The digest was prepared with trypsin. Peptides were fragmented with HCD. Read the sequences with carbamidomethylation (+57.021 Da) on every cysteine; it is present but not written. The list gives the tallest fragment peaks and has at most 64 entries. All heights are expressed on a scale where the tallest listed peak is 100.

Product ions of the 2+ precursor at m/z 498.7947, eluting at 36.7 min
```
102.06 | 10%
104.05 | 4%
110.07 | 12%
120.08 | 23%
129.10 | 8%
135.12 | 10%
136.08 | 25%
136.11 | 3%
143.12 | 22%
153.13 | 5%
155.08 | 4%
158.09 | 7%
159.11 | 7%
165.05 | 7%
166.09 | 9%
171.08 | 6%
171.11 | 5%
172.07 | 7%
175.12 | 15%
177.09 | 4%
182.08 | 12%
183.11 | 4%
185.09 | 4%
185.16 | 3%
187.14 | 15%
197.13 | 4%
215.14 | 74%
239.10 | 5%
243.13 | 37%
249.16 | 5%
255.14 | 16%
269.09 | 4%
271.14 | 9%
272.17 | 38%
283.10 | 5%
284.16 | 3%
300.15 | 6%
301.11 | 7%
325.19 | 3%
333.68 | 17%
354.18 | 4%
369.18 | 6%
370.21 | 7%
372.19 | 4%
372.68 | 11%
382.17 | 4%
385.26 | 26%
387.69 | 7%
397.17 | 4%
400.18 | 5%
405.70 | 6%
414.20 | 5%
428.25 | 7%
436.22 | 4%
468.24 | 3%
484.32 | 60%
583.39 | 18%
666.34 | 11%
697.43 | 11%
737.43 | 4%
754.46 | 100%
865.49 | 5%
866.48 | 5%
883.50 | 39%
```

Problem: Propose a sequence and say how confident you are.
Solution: IEGNVVIPR
Conf.: 0.99

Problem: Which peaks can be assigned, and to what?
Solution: E immonium = 102.06, y1-NH3 = 158.09, int. GN = 172.07, y1 = 175.12, a2 = 215.14, b2 = 243.13, y2-NH3 = 255.14, int. GNV = 271.14, y2 = 272.17, int. EGN-H2O = 283.10, b3 = 300.15, int. EGN = 301.11, int. GNVV = 370.21, y3 = 385.26, b4-NH3 = 397.17, int. EGNV = 400.18, b4 = 414.20, y4 = 484.32, y5 = 583.39, y6 = 697.43, y7-NH3 = 737.43, y7 = 754.46, y8-H2O = 865.49, y8-NH3 = 866.48, y8 = 883.50

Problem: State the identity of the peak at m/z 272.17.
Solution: The peak at m/z 272.17 comes from y2, that is, the last 2 residues (PR), charge 1+.

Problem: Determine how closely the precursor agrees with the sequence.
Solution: The calculated m/z is 498.7955, so the error is -1.5 ppm.

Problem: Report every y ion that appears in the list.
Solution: y1, y2, y3, y4, y5, y6, y7 and y8.